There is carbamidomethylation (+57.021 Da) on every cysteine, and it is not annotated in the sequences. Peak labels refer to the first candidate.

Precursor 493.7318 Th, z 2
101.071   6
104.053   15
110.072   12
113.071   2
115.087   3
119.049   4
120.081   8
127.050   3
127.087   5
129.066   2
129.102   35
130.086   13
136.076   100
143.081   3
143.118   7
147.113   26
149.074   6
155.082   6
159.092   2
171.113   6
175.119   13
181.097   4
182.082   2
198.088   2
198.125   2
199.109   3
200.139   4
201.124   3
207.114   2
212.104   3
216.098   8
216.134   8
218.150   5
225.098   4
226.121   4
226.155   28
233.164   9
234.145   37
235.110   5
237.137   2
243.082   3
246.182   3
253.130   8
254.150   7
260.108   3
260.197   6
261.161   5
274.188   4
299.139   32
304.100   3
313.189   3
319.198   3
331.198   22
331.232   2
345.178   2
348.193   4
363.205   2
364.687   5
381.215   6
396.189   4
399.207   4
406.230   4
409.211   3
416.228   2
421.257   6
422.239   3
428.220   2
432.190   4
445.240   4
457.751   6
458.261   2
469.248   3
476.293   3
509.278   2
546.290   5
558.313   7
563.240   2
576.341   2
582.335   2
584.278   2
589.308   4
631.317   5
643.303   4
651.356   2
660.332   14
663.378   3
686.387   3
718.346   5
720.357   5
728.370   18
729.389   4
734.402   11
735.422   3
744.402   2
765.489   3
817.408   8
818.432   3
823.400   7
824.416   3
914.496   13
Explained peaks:
mz,ion
147.113,y1+ +K
234.145,y2+ +S
331.198,y3+ +P
445.240,y4+ +N
546.290,y5+ +T
660.332,y6+ +N
823.400,y7+ +Y
129.102,y1-H2O+
130.086,y1-NH3+
216.134,y2-H2O+
313.189,y3-H2O+
643.303,y6-NH3+
299.139,a2+
136.076,Y immonium
Rank 1: YYNTNPSK, confident, 99%
Mods: none
Elemental formula: C44H63N11O15
Calculated monoisotopic mass: 985.4505 Da
Mass error: -1.5 ppm
Source protein: Uncharacterized protein (CHLRE_03g169750v5, A8IEU5)
Location: 4-11
Taxon: Chlamydomonas reinhardtii
Neutral mass: 985.449 Da

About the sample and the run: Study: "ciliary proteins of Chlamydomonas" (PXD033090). The specimen is from Chlamydomonas reinhardtii. Digestion protease: trypsin. Spectra were recorded on Q Exactive HF using HCD fragmentation.